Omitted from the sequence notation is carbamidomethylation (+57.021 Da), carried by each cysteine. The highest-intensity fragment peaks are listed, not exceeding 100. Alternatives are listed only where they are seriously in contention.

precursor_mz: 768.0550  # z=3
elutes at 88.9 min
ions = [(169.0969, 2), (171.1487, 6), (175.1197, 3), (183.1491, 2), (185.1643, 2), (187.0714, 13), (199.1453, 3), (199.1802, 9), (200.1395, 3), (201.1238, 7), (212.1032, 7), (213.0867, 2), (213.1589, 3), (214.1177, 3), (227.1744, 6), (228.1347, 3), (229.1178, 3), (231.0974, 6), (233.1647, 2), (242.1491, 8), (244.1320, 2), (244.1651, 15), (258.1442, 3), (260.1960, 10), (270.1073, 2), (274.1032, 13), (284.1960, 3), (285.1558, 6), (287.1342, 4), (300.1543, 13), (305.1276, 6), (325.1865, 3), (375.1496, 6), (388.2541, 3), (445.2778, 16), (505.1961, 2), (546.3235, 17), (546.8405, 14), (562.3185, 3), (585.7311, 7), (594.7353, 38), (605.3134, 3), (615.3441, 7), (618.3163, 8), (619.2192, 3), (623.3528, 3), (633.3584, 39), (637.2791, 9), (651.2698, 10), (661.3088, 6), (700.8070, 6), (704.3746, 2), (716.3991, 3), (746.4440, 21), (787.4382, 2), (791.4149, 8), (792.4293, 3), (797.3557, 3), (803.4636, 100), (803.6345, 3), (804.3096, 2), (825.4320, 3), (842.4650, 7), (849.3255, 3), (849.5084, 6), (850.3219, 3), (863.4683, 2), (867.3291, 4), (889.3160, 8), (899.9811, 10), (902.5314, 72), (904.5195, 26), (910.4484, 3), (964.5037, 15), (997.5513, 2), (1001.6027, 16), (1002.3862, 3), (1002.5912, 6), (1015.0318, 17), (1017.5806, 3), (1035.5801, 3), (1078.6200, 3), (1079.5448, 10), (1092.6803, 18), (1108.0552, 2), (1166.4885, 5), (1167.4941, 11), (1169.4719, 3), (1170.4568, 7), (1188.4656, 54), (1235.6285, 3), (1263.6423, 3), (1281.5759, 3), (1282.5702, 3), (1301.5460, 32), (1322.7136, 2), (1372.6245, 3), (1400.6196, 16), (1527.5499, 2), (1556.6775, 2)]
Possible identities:
  SGETEDTFIADLVVGLSTGQIK plus a sodium ion in place of a proton (+21.982 Da), site not determined: highly likely
Peak labels:
171.15  int. VV-CO
185.16  int. LV-CO
187.07  int. GE
199.15  int. VV
201.12  int. LS
213.09  int. ET-H2O
213.16  int. LV
231.10  int. ET
242.15  int. QI
258.14  int. GLS
260.20  y2
274.10  b3
287.13  int. TGQ
375.15  b4
388.25  y3
445.28  y4
546.32  y5
615.34  y6-H2O
619.22  b6
633.36  y6
746.44  y7
803.46  y8
842.47  y16++
849.33  b8-H2O
850.32  b8-H2O isotope
867.33  b8
899.98  y17++
902.53  y9
964.50  y18++
1001.60  y10
1015.03  y19++
1079.54  y20++
1108.06  y21++
1170.46  b11-H2O
1188.47  b11
1301.55  b12
1322.71  y13
1372.62  a13
1400.62  b13

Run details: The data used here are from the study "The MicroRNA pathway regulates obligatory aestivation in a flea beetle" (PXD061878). Sample origin: Psylliodes chrysocephalus. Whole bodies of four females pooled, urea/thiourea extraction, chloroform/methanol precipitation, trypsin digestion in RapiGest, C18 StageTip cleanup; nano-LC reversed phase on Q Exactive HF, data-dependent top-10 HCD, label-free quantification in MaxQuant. The sample: material: whole body, adult females (pool of 4). Enzyme: trypsin. Fragmentation was done with HCD.